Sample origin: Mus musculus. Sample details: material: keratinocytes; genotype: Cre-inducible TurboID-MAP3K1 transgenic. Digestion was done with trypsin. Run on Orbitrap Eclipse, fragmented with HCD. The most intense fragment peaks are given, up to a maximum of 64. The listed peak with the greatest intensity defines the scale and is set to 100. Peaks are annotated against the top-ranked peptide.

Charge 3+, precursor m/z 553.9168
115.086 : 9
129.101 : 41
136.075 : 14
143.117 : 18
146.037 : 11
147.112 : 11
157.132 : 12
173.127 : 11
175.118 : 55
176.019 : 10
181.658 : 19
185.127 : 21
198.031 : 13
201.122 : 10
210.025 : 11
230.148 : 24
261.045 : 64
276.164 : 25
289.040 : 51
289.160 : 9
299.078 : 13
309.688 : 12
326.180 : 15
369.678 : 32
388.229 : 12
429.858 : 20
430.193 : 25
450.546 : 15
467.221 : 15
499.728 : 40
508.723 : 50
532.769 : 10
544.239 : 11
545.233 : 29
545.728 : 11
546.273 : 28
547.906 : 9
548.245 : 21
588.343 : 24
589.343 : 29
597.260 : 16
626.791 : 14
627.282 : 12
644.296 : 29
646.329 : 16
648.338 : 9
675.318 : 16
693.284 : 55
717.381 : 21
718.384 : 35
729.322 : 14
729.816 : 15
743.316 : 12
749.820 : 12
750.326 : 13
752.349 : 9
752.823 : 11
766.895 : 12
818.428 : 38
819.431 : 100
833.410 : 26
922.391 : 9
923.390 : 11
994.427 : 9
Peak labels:
m/z 136.075: Imm-Y
m/z 173.127: a(2)
m/z 175.118: y(1)
m/z 201.122: b(2)
m/z 369.678: y(5)^2+
m/z 429.858: y(9)^3+
m/z 430.193: y(9)^3+ isotope
m/z 467.221: y(3)
m/z 508.723: y(7)^2+
m/z 547.906: precursor-H2O^3+
m/z 597.260: b(9)^2+
m/z 644.296: b(5)
m/z 743.316: b(11)^2+
m/z 922.391: b(7)
First choice: SID[Carbamidomethyl]RDYDRDYER (confidence 0.20); else SIDRD[Carbamidomethyl]YDRDYER (confidence 0.20); else none of these (confidence 0.60)
These differ only in where the modification sits.
Precursor neutral mass: 1658.729 Da